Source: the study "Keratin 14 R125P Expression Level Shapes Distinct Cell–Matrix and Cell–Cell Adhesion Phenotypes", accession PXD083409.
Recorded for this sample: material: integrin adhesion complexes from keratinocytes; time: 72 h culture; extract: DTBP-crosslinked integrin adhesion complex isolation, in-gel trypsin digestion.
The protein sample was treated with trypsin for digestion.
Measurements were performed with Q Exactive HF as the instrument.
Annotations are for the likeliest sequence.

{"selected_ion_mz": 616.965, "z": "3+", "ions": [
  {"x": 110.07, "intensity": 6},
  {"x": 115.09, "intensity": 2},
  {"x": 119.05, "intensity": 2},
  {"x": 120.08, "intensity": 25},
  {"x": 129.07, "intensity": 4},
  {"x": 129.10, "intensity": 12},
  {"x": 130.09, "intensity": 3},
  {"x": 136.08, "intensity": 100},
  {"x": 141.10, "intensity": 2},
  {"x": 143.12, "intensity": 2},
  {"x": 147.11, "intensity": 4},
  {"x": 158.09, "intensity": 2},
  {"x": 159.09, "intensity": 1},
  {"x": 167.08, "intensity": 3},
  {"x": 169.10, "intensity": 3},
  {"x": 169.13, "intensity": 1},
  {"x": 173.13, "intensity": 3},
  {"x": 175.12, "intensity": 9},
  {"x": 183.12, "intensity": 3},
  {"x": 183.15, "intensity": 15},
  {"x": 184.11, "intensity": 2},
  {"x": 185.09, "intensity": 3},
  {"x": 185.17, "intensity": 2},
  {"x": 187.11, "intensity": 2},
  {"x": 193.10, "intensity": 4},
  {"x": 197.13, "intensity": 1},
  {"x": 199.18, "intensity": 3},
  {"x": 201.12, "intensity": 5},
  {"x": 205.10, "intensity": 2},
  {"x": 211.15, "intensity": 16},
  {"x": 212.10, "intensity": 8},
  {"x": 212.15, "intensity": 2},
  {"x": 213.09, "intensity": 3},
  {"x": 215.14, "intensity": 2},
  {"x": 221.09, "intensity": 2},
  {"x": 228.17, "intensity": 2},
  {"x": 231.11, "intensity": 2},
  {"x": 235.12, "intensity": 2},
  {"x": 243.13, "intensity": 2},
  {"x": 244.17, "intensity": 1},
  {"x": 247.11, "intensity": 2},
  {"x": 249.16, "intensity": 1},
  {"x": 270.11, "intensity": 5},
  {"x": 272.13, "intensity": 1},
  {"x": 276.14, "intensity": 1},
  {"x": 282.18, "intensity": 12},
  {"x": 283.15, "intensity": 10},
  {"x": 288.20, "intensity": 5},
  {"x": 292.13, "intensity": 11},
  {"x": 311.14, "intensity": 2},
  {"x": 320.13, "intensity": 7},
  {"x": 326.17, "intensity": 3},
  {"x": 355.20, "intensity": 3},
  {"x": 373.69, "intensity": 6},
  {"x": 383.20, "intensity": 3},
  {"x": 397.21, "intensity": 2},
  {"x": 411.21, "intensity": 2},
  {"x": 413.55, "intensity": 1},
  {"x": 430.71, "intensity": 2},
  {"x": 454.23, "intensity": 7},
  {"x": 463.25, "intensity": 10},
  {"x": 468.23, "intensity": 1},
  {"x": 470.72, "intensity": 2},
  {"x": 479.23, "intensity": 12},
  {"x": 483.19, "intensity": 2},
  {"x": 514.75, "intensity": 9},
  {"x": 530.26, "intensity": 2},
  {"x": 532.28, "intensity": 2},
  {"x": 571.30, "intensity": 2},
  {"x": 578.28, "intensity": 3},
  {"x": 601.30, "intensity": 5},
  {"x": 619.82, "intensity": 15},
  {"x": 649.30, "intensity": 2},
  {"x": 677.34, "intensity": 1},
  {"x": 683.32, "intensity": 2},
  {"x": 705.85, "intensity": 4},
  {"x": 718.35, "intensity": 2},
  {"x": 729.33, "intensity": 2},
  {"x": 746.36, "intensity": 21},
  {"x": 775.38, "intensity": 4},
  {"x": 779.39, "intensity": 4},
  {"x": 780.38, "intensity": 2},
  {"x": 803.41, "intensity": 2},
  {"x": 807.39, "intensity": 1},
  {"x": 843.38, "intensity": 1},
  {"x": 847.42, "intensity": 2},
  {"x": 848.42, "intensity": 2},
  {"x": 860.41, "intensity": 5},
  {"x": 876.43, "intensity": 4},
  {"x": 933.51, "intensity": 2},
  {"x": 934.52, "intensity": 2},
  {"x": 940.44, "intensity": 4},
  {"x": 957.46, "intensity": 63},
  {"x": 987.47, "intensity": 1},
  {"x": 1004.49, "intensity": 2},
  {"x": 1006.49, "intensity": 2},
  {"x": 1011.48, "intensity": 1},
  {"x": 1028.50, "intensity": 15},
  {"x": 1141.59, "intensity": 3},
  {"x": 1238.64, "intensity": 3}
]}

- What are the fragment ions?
  175.12 = y1; 463.25 = y3; 578.28 = y4; 746.36 = y6; 373.69 = y6^2; 860.41 = y7; 430.71 = y7^2; 957.46 = y8; 479.23 = y8^2; 1028.50 = y9; 514.75 = y9^2; 1141.59 = y10; 571.30 = y10^2; 1238.64 = y11; 619.82 = y11^2; 677.34 = y12^2; 705.85 = y13^2; 779.39 = y14^2; 129.07 = b2; 292.13 = b3; 158.09 = y1-NH3; 843.38 = y7-NH3; 940.44 = y8-NH3; 470.72 = y8-NH3^2; 1011.48 = y9-NH3; 141.10 = int. AP-CO; 169.10 = int. AP; 183.15 = int. PL-CO; 184.11 = int. PN-CO; 185.09 = int. DP-CO; 193.10 = int. GY-CO; 205.10 = int. FG; 211.15 = int. PL; 212.10 = int. PN; 213.09 = int. DP; 221.09 = int. GY; 270.11 = int. GDP; 282.18 = int. PLA; 320.13 = int. FGD; 326.17 = int. DPL; 383.20 = int. GDPL; 483.19 = int. YFGD; 120.08 = imm F; 136.08 = imm Y

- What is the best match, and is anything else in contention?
  AGYFGDPLAPNPADKC[Carbamidomethyl]R - 99%

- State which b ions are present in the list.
  b2 and b3.

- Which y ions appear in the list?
  y1, y3, y4, y6, y7, y8, y9, y10, y11, y12, y13 and y14.

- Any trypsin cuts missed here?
  1 missed, following K15.

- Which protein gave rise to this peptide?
  Laminin subunit gamma-2 (LAMC2, Q13753), residues 555 to 571.